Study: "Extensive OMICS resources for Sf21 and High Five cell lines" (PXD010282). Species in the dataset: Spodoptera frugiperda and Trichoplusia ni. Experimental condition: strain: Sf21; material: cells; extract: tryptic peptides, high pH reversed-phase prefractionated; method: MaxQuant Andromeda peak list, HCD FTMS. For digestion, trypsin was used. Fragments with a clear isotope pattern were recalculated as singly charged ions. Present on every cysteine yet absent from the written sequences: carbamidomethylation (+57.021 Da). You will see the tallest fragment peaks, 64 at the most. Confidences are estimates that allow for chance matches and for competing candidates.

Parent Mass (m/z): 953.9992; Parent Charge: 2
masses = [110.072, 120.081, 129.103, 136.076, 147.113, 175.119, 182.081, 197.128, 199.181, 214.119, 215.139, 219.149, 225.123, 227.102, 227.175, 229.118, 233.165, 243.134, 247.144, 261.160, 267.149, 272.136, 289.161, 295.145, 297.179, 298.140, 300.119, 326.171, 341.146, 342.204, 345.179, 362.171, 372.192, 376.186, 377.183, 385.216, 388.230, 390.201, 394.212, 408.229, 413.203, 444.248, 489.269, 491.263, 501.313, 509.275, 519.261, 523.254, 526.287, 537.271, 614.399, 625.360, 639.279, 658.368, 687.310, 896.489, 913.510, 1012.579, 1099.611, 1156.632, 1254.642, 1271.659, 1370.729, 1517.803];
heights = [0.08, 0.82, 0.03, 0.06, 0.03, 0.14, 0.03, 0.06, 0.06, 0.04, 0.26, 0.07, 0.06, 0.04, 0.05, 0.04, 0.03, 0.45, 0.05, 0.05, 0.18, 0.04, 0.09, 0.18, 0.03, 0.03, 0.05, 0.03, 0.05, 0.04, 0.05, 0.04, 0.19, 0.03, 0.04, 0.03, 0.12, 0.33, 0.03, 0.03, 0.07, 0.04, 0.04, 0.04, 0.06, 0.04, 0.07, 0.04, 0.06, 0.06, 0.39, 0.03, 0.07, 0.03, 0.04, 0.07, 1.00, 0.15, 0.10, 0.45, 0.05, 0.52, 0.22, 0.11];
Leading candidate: ELFFVDGSVPSDLIVNR
Match confidence: confident, 99%
Modified residues: none | Share of listed intensity explained: 89% | Bonds covered: 13 of 16 | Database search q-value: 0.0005 | Stretches of unproven order: E1-L2, P10-D12
Explained peaks: 913.510 is y8, 120.081 is F immonium, 1271.659 is y12, 243.134 is b2, 1156.632 is y11, 614.399 is y5, 390.201 is b3, 215.139 is a2, 1370.729 is y13, 372.192 is b3-H2O, 295.145 is int. FF, 267.149 is int. FF-CO, 1012.579 is y9, 175.119 is y1, 388.230 is y3, 1517.803 is y14, 1099.611 is y10, 289.161 is y2, 413.203 is int. PSDL, 219.149 is int. FV-CO, 519.261 is b4-H2O, 896.489 is y8-NH3, 199.181 is int. LI-CO, 526.287 is int. PSDLI, 537.271 is b4, 197.128 is int. VP, 225.123 is b2-H2O, 501.313 is y4, 247.144 is int. FV, 227.175 is int. LI, 261.160 is int. LF, 300.119 is int. PSD, 1254.642 is y12-NH3, 509.275 is a4, 342.204 is int. DLI, 214.119 is int. VN, 272.136 is y2-NH3, 229.118 is int. DL, 362.171 is int. FVD, 394.212 is int. FFV, 408.229 is int. LFF, 625.360 is int. PSDLIV, 233.165 is int. LF-CO